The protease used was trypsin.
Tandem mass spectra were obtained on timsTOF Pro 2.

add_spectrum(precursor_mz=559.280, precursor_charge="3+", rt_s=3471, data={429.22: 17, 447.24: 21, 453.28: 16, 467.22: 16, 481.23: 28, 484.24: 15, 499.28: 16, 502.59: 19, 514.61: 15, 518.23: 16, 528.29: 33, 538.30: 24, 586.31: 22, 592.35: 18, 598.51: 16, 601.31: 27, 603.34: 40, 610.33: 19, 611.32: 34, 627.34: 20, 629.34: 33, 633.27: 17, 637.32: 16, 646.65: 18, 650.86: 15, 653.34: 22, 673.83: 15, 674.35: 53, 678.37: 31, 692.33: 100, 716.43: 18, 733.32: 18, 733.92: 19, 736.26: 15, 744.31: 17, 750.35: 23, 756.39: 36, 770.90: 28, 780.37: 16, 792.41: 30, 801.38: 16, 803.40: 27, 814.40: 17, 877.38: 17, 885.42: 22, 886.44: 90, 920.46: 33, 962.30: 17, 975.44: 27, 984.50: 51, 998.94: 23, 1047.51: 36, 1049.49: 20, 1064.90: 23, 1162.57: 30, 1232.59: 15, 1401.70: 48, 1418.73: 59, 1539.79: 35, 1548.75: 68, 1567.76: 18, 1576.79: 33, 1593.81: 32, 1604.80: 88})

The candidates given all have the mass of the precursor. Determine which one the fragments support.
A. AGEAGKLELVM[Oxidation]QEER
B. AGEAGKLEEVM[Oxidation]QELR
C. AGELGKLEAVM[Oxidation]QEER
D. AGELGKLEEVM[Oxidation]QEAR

AGEAGKLEEVM[Oxidation]QELR, candidate B. Tally of matched b and y ions: 8 for A, 11 for B, 2 for C and 2 for D.

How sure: 0.99
Ion assignments: 484.24 = b10-NH3++, 528.29 = y4-NH3, 610.33 = b7-NH3, 627.34 = b7, 637.32 = y10-NH3++, 674.35 = y11++, 692.33 = y5, 756.39 = b8, 885.42 = b9, 920.46 = y7, 984.50 = b10, 1049.49 = y8, 1162.57 = y9, 1401.70 = y12-NH3, 1418.73 = y12, 1604.80 = y14